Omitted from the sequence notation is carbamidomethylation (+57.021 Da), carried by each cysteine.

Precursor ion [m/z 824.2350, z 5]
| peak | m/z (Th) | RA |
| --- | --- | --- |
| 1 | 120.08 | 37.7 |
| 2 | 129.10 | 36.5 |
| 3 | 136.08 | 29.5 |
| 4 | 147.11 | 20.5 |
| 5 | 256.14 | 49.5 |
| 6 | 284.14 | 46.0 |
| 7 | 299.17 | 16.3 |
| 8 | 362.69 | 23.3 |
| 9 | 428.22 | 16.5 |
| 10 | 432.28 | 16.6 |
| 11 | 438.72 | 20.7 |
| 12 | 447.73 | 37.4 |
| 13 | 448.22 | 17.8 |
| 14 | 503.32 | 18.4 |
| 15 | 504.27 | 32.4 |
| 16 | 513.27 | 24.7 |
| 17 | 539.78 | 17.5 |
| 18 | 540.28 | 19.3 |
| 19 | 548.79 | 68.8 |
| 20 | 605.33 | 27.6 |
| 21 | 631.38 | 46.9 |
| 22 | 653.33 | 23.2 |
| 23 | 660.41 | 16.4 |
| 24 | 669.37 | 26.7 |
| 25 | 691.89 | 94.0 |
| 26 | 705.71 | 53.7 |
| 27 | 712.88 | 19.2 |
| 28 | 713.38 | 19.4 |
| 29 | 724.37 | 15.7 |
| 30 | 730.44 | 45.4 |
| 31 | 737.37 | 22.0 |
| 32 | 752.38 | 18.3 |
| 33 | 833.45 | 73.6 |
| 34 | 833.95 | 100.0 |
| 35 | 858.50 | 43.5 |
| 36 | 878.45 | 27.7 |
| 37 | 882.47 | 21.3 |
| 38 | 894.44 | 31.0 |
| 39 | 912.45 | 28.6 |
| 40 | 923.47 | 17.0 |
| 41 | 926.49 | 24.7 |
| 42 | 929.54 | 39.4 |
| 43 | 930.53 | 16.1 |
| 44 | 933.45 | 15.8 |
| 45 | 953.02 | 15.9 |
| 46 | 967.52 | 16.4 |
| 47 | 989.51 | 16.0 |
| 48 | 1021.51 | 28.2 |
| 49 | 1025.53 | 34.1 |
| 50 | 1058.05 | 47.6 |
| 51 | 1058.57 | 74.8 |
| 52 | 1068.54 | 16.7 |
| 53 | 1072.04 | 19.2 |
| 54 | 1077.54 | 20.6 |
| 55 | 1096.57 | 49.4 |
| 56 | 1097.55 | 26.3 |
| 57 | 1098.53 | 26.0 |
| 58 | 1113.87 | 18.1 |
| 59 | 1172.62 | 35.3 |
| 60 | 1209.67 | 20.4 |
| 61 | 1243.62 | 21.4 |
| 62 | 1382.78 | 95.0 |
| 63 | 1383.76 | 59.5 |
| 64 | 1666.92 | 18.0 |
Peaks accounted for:
147.11	y1 +K
432.28	y4 +SVV
503.32	y5 +A
631.38	y6 +Q
730.44	y7 +V
858.50	y8 +Q
929.54	y9 +A
1058.57	y10 +E
1172.62	y11 +N
1382.78	y13 +PL
691.89	y13^2
833.45	y15^2 +PW
428.22	b5
653.33	b7 +PQ
724.37	b8 +A
362.69	b8^2
912.45	b10 +ST
1025.53	b11 +L
513.27	b11^2
1096.57	b12 +A
548.79	b12^2
1209.67	b13 +L
605.33	b13^2
669.37	b14^2 +Q
712.88	b15^2 +S
1077.54	b21^2
129.10	y1-18
120.08	b3-18^2
894.44	b10-18
447.73	b10-18^2
448.22	b10-17^2
504.27	b11-18^2
539.78	b12-18^2
540.28	b12-17^2
1068.54	b21-18^2
256.14	int(PW-28)
284.14	int(PW)
299.17	int(LGQ)
713.38	b15^2+i
833.95	y15^2+i
ID: KGAGNPQASTLALQSNITQCLLGQPWPLNEAQVQASVVK
P(correct): 0.99
Elemental formula: C179H294N52O57S
Explained intensity: 71%
Source protein: Treacle protein (TCOF1, Q13428)
Neutral mass: 4116.139 Da

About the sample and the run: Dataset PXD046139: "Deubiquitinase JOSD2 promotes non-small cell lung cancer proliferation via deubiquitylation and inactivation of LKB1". The sample derives from Homo sapiens. The study asks how the deubiquitinase JOSD2 promotes non-small cell lung cancer growth, and it identifies LKB1 as a substrate whose kinase activity JOSD2 suppresses. Recorded for this sample: material: cell lysate affinity pull-down. Digestion: trypsin. Acquired on Q Exactive Plus with HCD.